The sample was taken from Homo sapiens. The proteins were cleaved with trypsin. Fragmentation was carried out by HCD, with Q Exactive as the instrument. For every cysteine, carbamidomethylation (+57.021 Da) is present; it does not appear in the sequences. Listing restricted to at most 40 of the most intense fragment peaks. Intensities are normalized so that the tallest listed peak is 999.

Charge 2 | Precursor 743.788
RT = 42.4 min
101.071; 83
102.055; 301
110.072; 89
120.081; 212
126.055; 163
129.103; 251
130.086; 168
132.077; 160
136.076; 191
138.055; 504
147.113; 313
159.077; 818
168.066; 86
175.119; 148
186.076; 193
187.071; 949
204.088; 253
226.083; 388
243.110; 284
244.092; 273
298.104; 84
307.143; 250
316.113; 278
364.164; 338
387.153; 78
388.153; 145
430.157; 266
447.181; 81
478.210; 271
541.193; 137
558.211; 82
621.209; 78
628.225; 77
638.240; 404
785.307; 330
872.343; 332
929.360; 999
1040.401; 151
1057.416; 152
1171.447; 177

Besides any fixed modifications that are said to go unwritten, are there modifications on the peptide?
No, there is none to report.

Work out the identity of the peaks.
101.07 = Imm-Q, 102.06 = Imm-E, 120.08 = Imm-F, 129.10 = y1-H2O, 130.09 = y1-NH3, 147.11 = y1, 159.08 = a2, 187.07 = b2, 226.08 = int EN-H2O, 243.11 = int NQ, 244.09 = int EN, 298.10 = b3-H2O, 307.14 = y2, 316.11 = b3, 364.16 = y3, 430.16 = b4, 478.21 = y4, 541.19 = b5-NH3, 558.21 = b5, 621.21 = y5-NH3, 638.24 = y5, 785.31 = y6, 872.34 = y7, 929.36 = y8, 1040.40 = y9-NH3, 1057.42 = y9, 1171.45 = y10

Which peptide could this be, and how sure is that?
DAENQGSFCNGCK - 0.99

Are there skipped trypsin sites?
Missed sites: 0.